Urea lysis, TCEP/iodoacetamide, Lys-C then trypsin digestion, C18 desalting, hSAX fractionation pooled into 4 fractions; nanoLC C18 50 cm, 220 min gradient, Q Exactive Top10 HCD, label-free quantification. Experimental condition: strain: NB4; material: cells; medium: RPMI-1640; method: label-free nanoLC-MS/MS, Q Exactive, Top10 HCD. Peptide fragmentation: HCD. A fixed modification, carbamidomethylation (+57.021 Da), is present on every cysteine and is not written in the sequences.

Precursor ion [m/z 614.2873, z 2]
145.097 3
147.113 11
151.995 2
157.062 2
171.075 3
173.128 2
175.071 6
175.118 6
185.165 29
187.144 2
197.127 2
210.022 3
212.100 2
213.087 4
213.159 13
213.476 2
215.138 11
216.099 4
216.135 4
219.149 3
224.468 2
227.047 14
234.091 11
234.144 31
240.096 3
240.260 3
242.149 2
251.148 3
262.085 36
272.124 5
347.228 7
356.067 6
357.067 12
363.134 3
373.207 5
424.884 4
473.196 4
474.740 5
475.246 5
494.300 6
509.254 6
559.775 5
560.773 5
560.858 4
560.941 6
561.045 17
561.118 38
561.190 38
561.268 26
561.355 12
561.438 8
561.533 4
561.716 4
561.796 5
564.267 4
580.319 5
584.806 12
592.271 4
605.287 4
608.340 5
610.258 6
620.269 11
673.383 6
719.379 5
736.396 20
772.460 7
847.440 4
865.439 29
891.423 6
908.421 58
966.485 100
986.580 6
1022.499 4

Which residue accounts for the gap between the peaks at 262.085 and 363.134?
The residue mass of threonine (T) is 101.048, which matches the gap of 101.049.

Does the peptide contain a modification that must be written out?
No, none to report.

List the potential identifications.
TCTEQNFISK - secure

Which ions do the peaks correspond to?
* 147.113 = y1
* 234.144 = y2
* 347.228 = y3
* 494.300 = y4
* 608.340 = y5
* 736.396 = y6
* 865.439 = y7
* 966.485 = y8
* 262.085 = b2
* 363.134 = b3
* 216.135 = y2-H2O
* 719.379 = y6-NH3
* 474.740 = y8-H2O^2
* 234.091 = a2
* 605.287 = parent-H2O^2
* 473.196 = TEQN internal
* 475.246 = y8-H2O^2 iso1

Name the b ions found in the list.
b2 and b3.